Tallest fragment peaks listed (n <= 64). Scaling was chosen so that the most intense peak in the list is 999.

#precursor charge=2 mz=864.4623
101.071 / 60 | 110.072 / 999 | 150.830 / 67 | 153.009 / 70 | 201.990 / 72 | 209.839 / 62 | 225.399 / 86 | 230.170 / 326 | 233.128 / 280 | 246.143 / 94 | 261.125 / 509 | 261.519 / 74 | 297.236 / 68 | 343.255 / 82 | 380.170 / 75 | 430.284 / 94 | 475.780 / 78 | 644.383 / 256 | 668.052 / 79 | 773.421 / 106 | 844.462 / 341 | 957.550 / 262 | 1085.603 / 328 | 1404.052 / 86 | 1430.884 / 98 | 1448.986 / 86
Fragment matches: y2+ (246.143) | b1+ (343.255) | b2+ (430.284) | b4+ (644.383) | b5+ (773.421) | b6+ (844.462) | b7+ (957.550) | b8+ (1085.603) | internal-PY-CO (233.128) | internal-PY (261.125) | imm Q (101.071) | imm H (110.072) | tag ion (230.170)
What it could be:
- [+229.1629]-ISVDEALQHPYIN	99%
PTMs: a TMT 6/10/11-plex tag on the N-terminus
Molecular formula: C75[13C]4H123N18[15N]O24
Monoisotopic mass: 1726.9093 Da
From protein: Mitogen-activated protein kinase 8 (MAPK8, P45983)
Protein's organism: Homo sapiens
Stretches of unproven order: V3-D4, H9-Y11, I12-N13

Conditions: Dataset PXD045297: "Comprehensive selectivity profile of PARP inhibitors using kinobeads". The specimen is from Homo sapiens. Conditions of this sample: material: lysate mix of HEK293, K-562, HepG2 cells and placenta; method: kinobeads pull-down, TMT labelled. Proteolytic enzyme: trypsin.